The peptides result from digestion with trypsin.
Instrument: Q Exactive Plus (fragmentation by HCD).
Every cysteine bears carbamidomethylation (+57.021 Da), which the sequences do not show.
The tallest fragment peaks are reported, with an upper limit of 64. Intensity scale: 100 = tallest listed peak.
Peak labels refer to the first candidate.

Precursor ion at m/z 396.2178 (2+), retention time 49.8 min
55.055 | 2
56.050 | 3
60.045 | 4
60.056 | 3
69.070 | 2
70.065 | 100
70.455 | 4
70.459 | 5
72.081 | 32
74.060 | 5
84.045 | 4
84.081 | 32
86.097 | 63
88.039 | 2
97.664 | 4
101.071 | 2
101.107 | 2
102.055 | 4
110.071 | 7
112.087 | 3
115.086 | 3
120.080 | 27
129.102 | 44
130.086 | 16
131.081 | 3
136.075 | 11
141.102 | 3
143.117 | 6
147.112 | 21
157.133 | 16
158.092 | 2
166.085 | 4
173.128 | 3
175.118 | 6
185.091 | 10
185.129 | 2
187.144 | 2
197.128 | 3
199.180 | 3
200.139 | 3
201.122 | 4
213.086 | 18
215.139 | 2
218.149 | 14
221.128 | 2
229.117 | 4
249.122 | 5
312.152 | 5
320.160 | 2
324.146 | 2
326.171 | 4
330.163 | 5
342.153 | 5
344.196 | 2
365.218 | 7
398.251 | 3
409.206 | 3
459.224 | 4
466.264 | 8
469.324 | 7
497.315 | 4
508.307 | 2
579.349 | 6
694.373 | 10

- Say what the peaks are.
  147.112 (y1 +K), 218.149 (y2 +A), 365.218 (y3 +F), 466.264 (y4 +T), 579.349 (y5 +I), 694.373 (y6 +D), 213.086 (b2 +PD), 326.171 (b3 +I), 129.102 (y1-H2O), 130.086 (y1-NH3), 200.139 (y2-H2O), 201.122 (y2-NH3), 409.206 (b4-H2O), 185.091 (a2), 187.144 (internal-IT-CO), 197.128 (internal-IT-H2O), 215.139 (internal-IT), 221.128 (internal-TF-CO), 229.117 (internal-DI), 249.122 (internal-TF), 312.152 (internal-DIT-H2O), 320.160 (internal-TFA), 330.163 (internal-DIT), 70.065 (imm. P), 74.060 (imm. T), 84.081 (imm. K-NH3), 86.097 (imm. L/I), 88.039 (imm. D), 101.107 (imm. K), 120.080 (imm. F)

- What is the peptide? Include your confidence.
  PDITFAK - 99%

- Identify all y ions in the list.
  y1, y2, y3, y4, y5 and y6.

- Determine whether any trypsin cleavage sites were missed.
  No.

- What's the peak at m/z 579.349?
  The ion observed at m/z 579.349 is y5. It represents the last 5 residues (ITFAK), charge 1+.